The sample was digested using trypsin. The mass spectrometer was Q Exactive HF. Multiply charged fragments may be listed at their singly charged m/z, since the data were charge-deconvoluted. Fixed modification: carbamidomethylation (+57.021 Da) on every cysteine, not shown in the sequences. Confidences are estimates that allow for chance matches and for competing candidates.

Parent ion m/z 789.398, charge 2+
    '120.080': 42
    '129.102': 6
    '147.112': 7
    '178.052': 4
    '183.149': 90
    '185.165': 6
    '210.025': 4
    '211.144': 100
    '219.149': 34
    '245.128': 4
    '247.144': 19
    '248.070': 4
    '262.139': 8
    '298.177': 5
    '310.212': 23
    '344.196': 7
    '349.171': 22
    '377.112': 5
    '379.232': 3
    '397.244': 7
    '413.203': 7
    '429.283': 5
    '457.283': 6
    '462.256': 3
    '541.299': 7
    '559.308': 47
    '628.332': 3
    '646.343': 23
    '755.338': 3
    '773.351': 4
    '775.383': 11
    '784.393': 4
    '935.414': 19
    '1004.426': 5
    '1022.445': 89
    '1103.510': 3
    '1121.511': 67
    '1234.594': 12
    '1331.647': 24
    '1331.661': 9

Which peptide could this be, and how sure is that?
VFPLVSCESPLSDK, probability 99%

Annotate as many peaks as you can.
120.080 Imm-F, 129.102 y1-18, 147.112 y1, 183.149 internal PL-28, 211.144 internal PL, 219.149 a2, 245.128 internal FP, 247.144 b2, 248.070 internal SC, 262.139 y2, 298.177 internal SPL, 310.212 internal PLV, 344.196 b3, 349.171 y3, 377.112 internal SCE, 397.244 internal PLVS, 413.203 internal PLSD, 429.283 a4, 457.283 b4, 462.256 y4, 541.299 y5-18, 559.308 y5, 628.332 y6-18, 646.343 y6, 775.383 y7, 935.414 y8, 1004.426 y9-18, 1022.445 y9, 1103.510 y10-18, 1121.511 y10, 1234.594 y11, 1331.647 y12

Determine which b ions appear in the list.
b2, b3 and b4.

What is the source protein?
Immunoglobulin heavy constant mu (Ighm, P01872), residues 7 to 20 (not unique: other genes encoding it, 4).